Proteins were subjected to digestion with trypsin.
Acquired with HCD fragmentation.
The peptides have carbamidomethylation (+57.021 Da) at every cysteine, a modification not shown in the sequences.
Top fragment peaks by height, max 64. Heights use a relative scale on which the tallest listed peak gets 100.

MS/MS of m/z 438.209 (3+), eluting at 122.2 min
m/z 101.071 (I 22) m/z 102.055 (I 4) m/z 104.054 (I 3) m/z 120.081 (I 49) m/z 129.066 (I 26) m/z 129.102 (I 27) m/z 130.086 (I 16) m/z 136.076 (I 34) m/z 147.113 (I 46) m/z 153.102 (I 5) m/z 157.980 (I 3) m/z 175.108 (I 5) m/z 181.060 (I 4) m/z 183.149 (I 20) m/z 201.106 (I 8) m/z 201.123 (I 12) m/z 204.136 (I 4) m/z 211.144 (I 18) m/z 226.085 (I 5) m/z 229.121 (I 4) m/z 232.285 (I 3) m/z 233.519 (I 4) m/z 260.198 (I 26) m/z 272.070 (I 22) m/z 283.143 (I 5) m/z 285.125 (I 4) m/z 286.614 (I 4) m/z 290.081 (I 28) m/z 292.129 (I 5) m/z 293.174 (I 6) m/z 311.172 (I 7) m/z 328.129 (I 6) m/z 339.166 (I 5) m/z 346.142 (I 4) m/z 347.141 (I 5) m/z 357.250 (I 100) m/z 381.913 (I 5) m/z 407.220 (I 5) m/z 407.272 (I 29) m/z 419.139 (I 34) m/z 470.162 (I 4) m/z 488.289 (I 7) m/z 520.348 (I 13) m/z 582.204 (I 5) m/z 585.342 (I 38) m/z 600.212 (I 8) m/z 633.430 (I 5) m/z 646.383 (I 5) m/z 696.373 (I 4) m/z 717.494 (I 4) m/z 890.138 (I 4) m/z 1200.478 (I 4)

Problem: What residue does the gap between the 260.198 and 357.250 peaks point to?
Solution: Here the gap is 97.052, a match for proline (P) with its residue mass of 97.053.

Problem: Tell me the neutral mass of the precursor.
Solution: The calculation (m/z − 1.00728) × 3 returns 1311.605 Da.

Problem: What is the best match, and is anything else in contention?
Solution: ECFYQPMPLK (0.99)

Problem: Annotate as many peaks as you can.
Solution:
101.07 Imm-Q
102.06 a1
104.05 Imm-M
120.08 Imm-F
129.10 y1-H2O
130.09 y1-NH3
136.08 Imm-Y
147.11 y1
183.15 internal PL-CO
211.14 internal PL
260.20 y2
272.07 b2-H2O
290.08 b2
292.13 internal YQ
293.17 y5++
357.25 y3
419.14 b3-H2O
488.29 y4
582.20 b4-H2O
585.34 y5
600.21 b4
696.37 y6-NH3

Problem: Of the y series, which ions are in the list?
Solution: y1, y2, y3, y4 and y5.

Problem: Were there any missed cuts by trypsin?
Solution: Count: 0.